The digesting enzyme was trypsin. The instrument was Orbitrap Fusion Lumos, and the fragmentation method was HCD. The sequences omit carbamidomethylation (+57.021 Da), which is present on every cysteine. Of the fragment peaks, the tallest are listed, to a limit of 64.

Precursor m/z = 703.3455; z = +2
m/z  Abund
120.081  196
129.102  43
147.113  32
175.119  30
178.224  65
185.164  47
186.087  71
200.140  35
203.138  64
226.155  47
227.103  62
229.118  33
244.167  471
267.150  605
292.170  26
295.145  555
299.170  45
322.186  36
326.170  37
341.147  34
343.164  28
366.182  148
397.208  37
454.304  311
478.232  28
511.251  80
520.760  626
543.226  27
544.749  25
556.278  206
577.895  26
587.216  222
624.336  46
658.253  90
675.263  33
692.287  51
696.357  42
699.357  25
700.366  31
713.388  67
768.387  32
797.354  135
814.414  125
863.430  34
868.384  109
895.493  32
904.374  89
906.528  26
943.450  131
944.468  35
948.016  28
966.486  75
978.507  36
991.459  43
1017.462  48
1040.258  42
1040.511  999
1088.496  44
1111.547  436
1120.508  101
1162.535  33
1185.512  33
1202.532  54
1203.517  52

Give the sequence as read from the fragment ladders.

For the precursor at m/z 703.3455 in charge state 2+, the neutral mass is 1404.676 Da.

y ions: C-terminus first, starting mass water plus a proton (19.018):
y1 147.113: +128.095 = K
y2 244.167: +97.054 = P
y4 454.304: +210.137 = a gap (could be L/I + P, in either order)
y6 700.366: +246.062 = a gap (could be D + M, in either order)
y7 814.414: +114.048 = N
y8 943.450: +129.036 = E
y9 1040.511: +97.061 = P
y10 1111.547: +71.036 = A
From the final y ion to the full peptide (MH+): 294.14 = a mass that would fit F + F

b series from the N-terminal end, starting value H+ (1.007):
b2 295.145: +294.138 = a mass that would fit F + F
b3 366.182: +71.037 = A
b? 1162.535: +796.353 = an unread stretch
Spacing between the final b ion and MH+ minus water: 225.14 = a gap (could be K + P, in either order)

Combined: [294.138]APEN[246.062][210.137]PK. These steps give only the mass of each gap.

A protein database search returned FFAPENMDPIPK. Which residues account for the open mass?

- FF: calculated 294.137, observed 294.138
- MD: calculated 246.067, observed 246.062
- PI: calculated 210.137, observed 210.137
Its calculated mass is 1404.675 Da, and the precursor gives 1404.676.

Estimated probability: 99%
Labelled peaks:
147.113,y1
244.167,y2
454.304,y4
700.366,y6
814.414,y7
943.450,y8
1040.511,y9
520.760,y9²⁺
1111.547,y10
556.278,y10²⁺
295.145,b2
366.182,b3
1162.535,b10
129.102,y1-H2O
226.155,y2-H2O
267.150,a2
227.103,PE internal
326.170,DPI internal
341.147,PEN internal
587.216,PENMD internal
120.081,Imm-F